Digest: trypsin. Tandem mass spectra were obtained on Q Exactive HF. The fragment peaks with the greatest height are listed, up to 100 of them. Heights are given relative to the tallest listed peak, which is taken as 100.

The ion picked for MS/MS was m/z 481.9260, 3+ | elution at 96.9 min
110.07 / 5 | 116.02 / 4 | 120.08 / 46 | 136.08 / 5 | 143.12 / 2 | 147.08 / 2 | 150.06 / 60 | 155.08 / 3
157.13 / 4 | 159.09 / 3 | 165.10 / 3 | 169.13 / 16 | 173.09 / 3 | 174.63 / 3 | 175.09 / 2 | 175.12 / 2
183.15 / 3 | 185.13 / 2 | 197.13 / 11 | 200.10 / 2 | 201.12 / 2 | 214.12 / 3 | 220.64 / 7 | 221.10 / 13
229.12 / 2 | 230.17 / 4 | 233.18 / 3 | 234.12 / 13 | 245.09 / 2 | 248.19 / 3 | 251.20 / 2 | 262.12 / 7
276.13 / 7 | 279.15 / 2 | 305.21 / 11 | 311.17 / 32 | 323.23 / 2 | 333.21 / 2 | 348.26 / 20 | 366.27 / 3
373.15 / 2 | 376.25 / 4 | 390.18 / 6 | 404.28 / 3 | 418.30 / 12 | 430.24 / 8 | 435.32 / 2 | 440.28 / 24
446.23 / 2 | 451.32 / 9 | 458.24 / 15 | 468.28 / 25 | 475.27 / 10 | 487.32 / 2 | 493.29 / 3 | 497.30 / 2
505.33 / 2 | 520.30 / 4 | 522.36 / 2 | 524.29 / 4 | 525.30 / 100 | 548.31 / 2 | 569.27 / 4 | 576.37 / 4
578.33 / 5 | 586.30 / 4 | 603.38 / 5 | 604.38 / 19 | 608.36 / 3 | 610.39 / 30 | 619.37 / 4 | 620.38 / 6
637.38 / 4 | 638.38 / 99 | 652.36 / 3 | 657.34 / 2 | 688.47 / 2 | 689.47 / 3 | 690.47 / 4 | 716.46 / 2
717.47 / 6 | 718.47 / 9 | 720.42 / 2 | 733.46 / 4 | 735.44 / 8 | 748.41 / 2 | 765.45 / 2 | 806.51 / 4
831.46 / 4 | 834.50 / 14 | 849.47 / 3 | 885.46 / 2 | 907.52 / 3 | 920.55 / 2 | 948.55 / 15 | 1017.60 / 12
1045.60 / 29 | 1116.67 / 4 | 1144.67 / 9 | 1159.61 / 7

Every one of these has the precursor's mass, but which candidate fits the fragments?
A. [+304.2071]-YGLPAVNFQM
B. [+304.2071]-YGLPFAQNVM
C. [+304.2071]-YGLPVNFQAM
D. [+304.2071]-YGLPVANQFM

Candidate C. The b and y ion matches total 5 for A, 5 for B, 8 for C and 6 for D.

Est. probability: 0.99
Fragment annotation: 150.06 is y1 | 221.10 is y2 | 468.28 is b1 | 525.30 is b2 | 638.38 is b3 | 735.44 is b4 | 834.50 is b5 | 948.55 is b6 | 620.38 is b3-H2O | 440.28 is a1 | 497.30 is a2 | 610.39 is a3 | 806.51 is a5 | 920.55 is a6 | 169.13 is internal-PV-CO | 197.13 is internal-PV | 200.10 is internal-QA | 214.12 is internal-VN | 234.12 is internal-NF-CO | 262.12 is internal-NF | 276.13 is internal-FQ | 311.17 is internal-PVN | 390.18 is internal-NFQ | 458.24 is internal-PVNF | 586.30 is internal-PVNFQ | 657.34 is internal-PVNFQA | 120.08 is immonium F | 136.08 is immonium Y | 305.21 is cleaved tag